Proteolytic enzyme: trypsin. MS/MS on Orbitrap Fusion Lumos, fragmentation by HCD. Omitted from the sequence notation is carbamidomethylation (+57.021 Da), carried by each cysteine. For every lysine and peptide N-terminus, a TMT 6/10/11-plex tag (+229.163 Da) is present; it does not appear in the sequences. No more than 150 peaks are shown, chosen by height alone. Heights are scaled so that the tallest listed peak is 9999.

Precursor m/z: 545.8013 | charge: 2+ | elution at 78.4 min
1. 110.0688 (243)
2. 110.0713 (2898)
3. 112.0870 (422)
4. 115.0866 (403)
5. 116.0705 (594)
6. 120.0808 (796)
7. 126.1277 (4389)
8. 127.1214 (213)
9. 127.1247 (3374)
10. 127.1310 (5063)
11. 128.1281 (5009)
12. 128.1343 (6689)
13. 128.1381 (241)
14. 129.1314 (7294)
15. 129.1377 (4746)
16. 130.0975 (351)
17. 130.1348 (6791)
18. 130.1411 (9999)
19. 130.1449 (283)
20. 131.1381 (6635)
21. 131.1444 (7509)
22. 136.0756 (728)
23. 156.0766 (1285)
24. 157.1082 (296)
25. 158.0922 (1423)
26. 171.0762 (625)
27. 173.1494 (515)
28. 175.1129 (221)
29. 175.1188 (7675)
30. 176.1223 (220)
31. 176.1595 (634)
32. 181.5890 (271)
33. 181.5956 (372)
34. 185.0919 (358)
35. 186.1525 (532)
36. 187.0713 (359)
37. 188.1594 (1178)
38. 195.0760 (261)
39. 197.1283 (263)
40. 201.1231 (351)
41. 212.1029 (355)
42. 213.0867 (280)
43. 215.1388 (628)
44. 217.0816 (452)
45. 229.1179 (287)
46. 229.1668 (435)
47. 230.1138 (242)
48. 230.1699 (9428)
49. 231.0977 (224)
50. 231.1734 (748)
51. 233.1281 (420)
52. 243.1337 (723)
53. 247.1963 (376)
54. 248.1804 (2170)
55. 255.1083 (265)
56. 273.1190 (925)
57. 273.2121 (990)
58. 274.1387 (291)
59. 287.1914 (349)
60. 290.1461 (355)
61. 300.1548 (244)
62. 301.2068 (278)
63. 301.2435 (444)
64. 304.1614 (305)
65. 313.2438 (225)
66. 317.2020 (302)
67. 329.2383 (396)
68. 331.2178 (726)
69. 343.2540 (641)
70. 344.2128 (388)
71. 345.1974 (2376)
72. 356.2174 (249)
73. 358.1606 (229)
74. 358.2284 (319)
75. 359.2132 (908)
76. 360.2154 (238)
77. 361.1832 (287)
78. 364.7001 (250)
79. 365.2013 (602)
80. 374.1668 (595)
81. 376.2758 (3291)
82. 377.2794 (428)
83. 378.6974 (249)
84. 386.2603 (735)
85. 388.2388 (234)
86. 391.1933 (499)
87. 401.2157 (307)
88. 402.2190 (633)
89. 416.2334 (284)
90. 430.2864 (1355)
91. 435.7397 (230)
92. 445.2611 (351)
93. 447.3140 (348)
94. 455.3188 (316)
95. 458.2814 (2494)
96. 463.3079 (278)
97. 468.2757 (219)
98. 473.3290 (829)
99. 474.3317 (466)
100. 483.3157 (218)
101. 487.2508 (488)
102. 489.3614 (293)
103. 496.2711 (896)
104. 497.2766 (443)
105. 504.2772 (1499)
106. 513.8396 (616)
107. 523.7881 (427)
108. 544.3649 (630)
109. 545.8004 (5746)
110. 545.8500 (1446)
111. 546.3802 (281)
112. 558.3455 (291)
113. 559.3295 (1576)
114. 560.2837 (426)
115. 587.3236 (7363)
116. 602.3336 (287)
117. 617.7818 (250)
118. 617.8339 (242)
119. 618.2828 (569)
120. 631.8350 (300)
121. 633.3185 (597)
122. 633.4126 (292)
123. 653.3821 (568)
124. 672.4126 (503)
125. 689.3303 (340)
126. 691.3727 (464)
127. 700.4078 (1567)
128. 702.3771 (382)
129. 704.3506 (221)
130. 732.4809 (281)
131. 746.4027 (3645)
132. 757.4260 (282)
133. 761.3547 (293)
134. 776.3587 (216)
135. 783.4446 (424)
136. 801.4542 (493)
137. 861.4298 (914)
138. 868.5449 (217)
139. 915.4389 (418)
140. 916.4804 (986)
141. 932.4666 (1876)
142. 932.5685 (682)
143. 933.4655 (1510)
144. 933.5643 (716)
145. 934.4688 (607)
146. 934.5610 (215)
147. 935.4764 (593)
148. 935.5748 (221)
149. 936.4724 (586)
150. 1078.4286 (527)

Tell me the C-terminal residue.
Residue: arginine (R).

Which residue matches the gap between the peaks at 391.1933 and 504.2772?
Gap: 113.0839 | Match: leucine or isoleucine (L/I) | Residue mass: 113.0841

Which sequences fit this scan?
- DLELTDR (confidence 99%)

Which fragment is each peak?
R-NH3 immonium 112.0870 | reporter ion 126.1277 | reporter ion 127.1214 | reporter ion 127.1247 | reporter ion 127.1310 | reporter ion 128.1281 | reporter ion 128.1343 | reporter ion 128.1381 | reporter ion 129.1314 | reporter ion 129.1377 | reporter ion 130.1348 | reporter ion 130.1411 | reporter ion 130.1449 | reporter ion 131.1381 | reporter ion 131.1444 | y1-H2O 157.1082 | y1-NH3 158.0922 | y1 175.1188 | y1 isotope 176.1223 | tag ion 230.1699 | tag ion isotope 231.1734 | y2-NH3 273.1190 | y2 290.1461 | a1 317.2020 | b1 345.1974 | internal LEL 356.2174 | y6-H2O^2 364.7001 | y3-NH3 374.1668 | y3 391.1933 | a2 430.2864 | b2 458.2814 | y4-NH3 487.2508 | y4 504.2772 | prec^2 545.8004 | a3 559.3295 | b3 587.3236 | y5 633.3185 | a4 672.4126 | b4 700.4078 | y6 746.4027 | b5-H2O 783.4446 | b5 801.4542 | b6 916.4804